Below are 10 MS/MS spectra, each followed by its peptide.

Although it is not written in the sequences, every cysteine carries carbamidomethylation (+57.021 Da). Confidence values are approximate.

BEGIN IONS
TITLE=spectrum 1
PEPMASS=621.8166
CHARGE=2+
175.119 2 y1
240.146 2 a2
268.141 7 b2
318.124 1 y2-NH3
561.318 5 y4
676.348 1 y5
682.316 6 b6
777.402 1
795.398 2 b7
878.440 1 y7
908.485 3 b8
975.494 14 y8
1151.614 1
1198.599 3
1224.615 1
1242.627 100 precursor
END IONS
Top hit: (pyro)-QRPTTDIICR, 99%
Precursor mass error: -0.0 ppm | Explained intensity: 96% | Cleavages seen: 7 of 9 | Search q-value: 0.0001 | Taxon: Trichoplusia ni

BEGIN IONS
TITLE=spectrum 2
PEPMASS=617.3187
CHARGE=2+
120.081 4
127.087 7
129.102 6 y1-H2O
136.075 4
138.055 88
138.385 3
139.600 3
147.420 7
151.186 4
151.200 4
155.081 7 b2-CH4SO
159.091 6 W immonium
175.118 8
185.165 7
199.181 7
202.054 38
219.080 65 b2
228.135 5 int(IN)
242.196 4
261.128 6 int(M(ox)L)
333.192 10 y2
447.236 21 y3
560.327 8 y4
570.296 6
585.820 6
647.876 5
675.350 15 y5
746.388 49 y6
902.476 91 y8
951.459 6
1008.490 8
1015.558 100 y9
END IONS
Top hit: AM(ox)LGVADINWK, 99%
Precursor mass error: +0.4 ppm | Explained intensity: 64% | Cleavages seen: 7 of 10 | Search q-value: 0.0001

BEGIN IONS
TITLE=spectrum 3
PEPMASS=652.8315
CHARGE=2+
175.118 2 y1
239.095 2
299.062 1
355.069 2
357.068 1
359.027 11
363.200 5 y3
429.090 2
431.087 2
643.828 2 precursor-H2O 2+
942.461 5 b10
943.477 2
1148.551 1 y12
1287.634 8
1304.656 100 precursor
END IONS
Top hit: RAESLGAAADTSR, 90%
Precursor mass error: +0.3 ppm | Explained intensity: 78% | Cleavages seen: 3 of 12 | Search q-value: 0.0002 | Taxon: Trichoplusia ni

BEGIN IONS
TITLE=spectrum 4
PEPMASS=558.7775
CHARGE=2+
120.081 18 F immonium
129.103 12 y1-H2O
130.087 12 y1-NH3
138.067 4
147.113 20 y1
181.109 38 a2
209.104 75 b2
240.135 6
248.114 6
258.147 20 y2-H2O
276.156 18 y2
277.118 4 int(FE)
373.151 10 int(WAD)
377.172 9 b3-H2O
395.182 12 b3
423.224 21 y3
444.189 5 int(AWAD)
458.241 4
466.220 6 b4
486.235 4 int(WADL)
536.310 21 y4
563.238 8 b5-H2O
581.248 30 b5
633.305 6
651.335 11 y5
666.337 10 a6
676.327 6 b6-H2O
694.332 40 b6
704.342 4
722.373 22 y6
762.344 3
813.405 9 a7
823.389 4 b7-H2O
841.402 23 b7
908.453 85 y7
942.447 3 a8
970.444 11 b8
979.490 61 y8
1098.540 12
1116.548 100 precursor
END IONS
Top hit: HAWADLFEK, 99%
Precursor mass error: +0.4 ppm | Explained intensity: 94% | Cleavages seen: 8 of 8 | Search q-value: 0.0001 | Taxon: Trichoplusia ni

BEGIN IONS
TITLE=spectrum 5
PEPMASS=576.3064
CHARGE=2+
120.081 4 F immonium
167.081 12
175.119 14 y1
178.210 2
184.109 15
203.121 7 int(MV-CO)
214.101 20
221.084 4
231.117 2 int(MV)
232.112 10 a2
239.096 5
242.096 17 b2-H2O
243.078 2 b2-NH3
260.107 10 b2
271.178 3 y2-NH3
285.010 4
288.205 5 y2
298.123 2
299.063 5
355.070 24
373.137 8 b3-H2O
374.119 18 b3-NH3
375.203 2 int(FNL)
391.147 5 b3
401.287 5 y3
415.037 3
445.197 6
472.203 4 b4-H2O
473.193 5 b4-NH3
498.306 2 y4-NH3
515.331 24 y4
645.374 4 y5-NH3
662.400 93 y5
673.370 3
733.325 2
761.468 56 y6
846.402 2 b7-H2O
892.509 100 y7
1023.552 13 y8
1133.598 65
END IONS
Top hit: QMMVFNLIR, 99%
Precursor mass error: -0.7 ppm | Explained intensity: 71% | Cleavages seen: 8 of 8 | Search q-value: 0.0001

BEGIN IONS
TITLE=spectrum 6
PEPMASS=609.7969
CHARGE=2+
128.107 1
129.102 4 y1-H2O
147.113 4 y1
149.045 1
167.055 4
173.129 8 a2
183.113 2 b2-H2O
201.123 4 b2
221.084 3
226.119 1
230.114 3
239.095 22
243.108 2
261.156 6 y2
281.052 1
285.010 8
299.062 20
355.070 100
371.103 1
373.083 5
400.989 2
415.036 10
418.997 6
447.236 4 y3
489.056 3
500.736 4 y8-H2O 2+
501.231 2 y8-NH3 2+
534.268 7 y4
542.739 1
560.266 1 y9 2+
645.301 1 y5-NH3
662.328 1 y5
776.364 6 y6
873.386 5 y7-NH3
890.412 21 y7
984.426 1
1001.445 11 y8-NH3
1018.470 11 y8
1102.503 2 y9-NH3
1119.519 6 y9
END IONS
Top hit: VTQNNQSWNK, 99%
Precursor mass error: +0.3 ppm | Explained intensity: 36% | Cleavages seen: 9 of 9 | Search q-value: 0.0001 | Taxon: Trichoplusia ni

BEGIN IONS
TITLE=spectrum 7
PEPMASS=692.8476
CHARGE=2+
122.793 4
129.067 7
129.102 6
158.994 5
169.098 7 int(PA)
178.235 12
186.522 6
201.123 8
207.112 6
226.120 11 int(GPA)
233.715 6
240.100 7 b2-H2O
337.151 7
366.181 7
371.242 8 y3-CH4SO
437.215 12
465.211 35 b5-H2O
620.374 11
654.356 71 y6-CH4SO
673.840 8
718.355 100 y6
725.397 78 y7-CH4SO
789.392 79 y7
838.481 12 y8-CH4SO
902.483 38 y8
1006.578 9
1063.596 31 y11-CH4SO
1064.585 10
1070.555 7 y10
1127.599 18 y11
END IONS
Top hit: EQGPALAPADIM(ox)R, 90%
Precursor mass error: -0.7 ppm | Explained intensity: 80% | Cleavages seen: 5 of 12 | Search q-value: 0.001 | Taxon: Trichoplusia ni

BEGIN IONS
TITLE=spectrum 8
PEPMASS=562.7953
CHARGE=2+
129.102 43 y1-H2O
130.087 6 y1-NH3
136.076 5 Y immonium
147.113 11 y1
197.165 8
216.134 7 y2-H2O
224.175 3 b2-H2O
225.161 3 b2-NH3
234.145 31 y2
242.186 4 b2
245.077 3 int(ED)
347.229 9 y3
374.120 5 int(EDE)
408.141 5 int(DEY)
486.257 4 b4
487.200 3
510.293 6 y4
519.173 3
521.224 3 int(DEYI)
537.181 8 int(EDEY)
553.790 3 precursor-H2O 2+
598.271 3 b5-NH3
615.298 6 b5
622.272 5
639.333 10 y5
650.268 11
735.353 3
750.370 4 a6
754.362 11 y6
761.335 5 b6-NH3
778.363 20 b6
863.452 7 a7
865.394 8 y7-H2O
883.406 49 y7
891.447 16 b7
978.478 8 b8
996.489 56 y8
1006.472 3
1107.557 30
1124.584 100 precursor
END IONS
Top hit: KLEDEYISK, 99%
Precursor mass error: -0.1 ppm | Explained intensity: 88% | Cleavages seen: 8 of 8 | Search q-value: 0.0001 | Taxon: Trichoplusia ni

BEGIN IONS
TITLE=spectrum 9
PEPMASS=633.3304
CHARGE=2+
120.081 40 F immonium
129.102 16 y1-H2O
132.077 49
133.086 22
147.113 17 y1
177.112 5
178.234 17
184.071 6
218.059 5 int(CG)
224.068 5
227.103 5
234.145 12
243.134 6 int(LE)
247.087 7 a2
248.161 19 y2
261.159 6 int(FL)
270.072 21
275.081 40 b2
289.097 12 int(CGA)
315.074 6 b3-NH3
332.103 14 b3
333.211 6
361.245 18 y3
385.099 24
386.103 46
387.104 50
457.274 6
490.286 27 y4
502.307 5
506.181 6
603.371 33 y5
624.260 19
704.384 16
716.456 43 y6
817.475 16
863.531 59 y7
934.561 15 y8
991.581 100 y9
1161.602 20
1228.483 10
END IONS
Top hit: NCGAFLLELTK, 99%
Precursor mass error: -1.8 ppm | Explained intensity: 57% | Cleavages seen: 9 of 10 | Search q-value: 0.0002

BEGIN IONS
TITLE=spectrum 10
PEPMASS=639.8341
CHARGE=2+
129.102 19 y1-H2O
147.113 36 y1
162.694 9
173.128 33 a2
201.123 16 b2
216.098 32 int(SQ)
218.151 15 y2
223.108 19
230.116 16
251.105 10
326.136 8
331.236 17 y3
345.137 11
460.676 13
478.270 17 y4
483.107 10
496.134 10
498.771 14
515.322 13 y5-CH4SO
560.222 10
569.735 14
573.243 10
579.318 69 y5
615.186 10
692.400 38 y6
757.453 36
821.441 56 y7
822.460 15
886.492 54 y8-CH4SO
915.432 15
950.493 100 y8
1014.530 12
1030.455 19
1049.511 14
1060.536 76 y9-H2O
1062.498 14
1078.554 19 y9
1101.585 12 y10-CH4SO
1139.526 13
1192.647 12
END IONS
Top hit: LSQEELTM(ox)LAK, 99%
Precursor mass error: -0.0 ppm | Explained intensity: 66% | Cleavages seen: 9 of 10 | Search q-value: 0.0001

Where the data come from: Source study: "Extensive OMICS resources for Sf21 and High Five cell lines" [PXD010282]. Species in the dataset: Spodoptera frugiperda and Trichoplusia ni. The protease used was trypsin. Processing: isotope clusters collapsed and converted to charge 1; other peaks left as measured.